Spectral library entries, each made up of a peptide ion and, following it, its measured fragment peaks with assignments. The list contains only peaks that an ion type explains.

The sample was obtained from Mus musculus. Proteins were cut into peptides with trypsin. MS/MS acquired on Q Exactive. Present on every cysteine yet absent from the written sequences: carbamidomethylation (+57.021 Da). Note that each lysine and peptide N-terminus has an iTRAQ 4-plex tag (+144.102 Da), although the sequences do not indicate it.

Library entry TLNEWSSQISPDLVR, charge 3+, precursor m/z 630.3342
145.108 [65] "intact tag"
159.092 [533] "Imm-W"
175.119 [299] "y1"
213.087 [162] "int. PD"
216.098 [160] "int. SQ"
246.157 [110] "b1"
300.119 [95] "int. SPD"
300.179 [122] "y5^2"
326.171 [124] "int. PDL"
359.241 [128] "b2"
387.271 [433] "y3"
473.284 [340] "b3"
502.297 [143] "y4"
574.332 [153] "a4"
582.325 [94] "y5-NH3"
599.351 [595] "y5"
602.327 [999] "b4"
686.383 [940] "y6"
760.411 [104] "a5"
788.407 [239] "b5"
799.467 [527] "y7"
857.428 [146] "b6-H2O"
875.438 [138] "b6"
910.502 [92] "y8-NH3"
927.530 [105] "y8"
944.460 [90] "b7-H2O"
1014.558 [125] "y9"
1090.529 [71] "b8"
1101.591 [67] "y10"
ID confidence: 99%

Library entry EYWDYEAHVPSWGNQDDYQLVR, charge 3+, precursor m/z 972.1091
110.071 [999] "Imm-H"
136.076 [162] "Imm-Y"
145.109 [99] "intact tag"
157.097 [39] "int. PS-CO"
159.092 [200] "Imm-W"
175.119 [219] "y1"
181.108 [75] "int. AH-CO"
185.092 [45] "int. PS"
209.103 [66] "int. AH"
246.157 [100] "a1"
274.152 [207] "b1"
274.187 [41] "y2"
292.128 [51] "int. YQ"
308.173 [55] "int. AHV"
387.271 [51] "y3"
437.215 [249] "b2"
515.331 [43] "y4"
595.299 [139] "a3"
623.295 [139] "b3"
678.393 [379] "y5"
738.322 [973] "b4"
793.420 [195] "y6"
873.391 [101] "a5"
901.385 [276] "b5"
908.448 [68] "y7"
1002.437 [53] "a6"
1030.427 [418] "b6"
1101.465 [299] "b7"
1207.571 [122] "y10"
1577.734 [167] "y13"
ID confidence: 99%